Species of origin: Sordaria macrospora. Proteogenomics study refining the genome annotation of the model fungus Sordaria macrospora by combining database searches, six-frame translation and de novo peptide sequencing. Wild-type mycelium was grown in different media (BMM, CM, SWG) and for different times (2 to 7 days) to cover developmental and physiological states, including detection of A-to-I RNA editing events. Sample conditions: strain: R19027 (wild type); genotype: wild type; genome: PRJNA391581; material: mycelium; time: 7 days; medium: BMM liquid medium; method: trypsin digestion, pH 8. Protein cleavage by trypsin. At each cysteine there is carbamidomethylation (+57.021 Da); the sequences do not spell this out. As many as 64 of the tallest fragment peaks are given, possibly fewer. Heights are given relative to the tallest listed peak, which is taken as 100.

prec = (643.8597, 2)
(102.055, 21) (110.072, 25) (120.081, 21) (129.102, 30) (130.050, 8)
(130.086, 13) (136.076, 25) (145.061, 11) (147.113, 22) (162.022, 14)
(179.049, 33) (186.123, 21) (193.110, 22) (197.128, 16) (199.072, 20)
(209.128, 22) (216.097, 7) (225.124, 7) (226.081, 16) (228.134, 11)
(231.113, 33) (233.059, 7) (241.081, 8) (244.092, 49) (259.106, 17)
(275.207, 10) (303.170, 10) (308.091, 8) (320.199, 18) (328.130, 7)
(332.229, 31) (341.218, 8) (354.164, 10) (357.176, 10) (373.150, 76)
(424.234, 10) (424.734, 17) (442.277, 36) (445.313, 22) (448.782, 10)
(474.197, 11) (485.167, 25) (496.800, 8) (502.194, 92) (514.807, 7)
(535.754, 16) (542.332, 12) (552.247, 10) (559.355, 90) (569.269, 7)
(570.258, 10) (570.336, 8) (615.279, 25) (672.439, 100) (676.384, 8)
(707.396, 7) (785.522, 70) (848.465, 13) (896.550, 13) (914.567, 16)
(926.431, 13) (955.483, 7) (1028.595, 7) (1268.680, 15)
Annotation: 102.055: immonium E, 120.081: immonium F, 129.102: y1-H2O+, 130.086: y1-NH3+, 147.113: y1+, 186.123: internal-GK, 216.097: internal-NE-CO, 226.081: internal-NE-H2O, 228.134: internal-IN, 231.113: a2+, 244.092: internal-NE, 259.106: b2+, 275.207: y2+, 332.229: y3+, 341.218: internal-LIN, 357.176: internal-NEL, 373.150: b3+, 445.313: y4+, 448.782: y8-H2O++, 474.197: a4+, 485.167: b4-NH3+, 502.194: b4+, 514.807: y9++, 542.332: y5-NH3+, 559.355: y5+, 615.279: b5+, 672.439: y6+, 785.522: y7+, 896.550: y8-H2O+, 914.567: y8+, 955.483: b8+
Top candidate: [Gln->pyro-Glu]-QFNELINLGKK
Confidence: almost certain, 99%
Mods: cyclisation to pyroglutamate on the N-terminus | Precursor error: +1.4 ppm | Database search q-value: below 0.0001 | Source protein: RNA helicase (SMACR_04342, A0A8S9A3V3) | Precursor neutral mass: 1285.705 Da